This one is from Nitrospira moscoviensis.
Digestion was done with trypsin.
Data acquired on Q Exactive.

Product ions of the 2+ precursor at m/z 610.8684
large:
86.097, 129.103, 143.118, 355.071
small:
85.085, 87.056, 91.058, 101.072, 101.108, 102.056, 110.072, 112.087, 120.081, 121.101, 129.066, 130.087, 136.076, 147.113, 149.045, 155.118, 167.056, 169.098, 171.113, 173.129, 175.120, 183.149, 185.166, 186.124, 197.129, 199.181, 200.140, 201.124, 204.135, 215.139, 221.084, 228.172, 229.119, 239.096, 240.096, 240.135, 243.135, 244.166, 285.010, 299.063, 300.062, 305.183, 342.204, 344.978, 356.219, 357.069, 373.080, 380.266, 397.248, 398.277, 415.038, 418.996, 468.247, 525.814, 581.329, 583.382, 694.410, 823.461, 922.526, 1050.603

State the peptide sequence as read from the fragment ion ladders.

For precursor m/z 610.8684 and charge 2+: neutral mass 1219.722 Da.

y series, C-terminal end first, starting from the mass of water plus a proton (19.018):
y1 147.113: +128.095 = K
y2 204.135: +57.022 = G
y3 305.183: +101.048 = T
y4 468.247: +163.064 = Y
y5 581.329: +113.082 = L/I
y6 694.410: +113.081 = L/I
y7 823.461: +129.051 = E
y8 922.526: +99.065 = V
How far from the last y ion to MH+? 298.20 = unidentified residues

b ladder (N-terminus first), start = proton (1.007):
b2 171.113: +170.106 = possibly A + V, or G + L/I
b4 398.277: +227.164 = possibly K + V

The complement of y 922.526 lies 128.10 from b 171.113: K

That gives <gap 170.106>KVELLYTGK; these steps do not settle the rest. L stands for leucine or isoleucine, which have the same mass.

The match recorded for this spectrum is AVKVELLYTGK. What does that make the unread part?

AV accounts for the 170.106 gap (calc. 170.106).
Whole peptide: calculated 1219.718 Da, measured 1219.722.

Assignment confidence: confident, 99%
Peaks accounted for: y1 (147.113), y2 (204.135), y3 (305.183), y4 (468.247), y5 (581.329), y6 (694.410), y7 (823.461), y8 (922.526), y9²⁺ (525.814), b2 (171.113), b4 (398.277), y1-H2O (129.103), y1-NH3 (130.087), y2-H2O (186.124), b4-H2O (380.266), a2 (143.118), int. VEL (342.204), int. ELL (356.219), immonium L/I (86.097), immonium K (101.108), immonium E (102.056), immonium Y (136.076)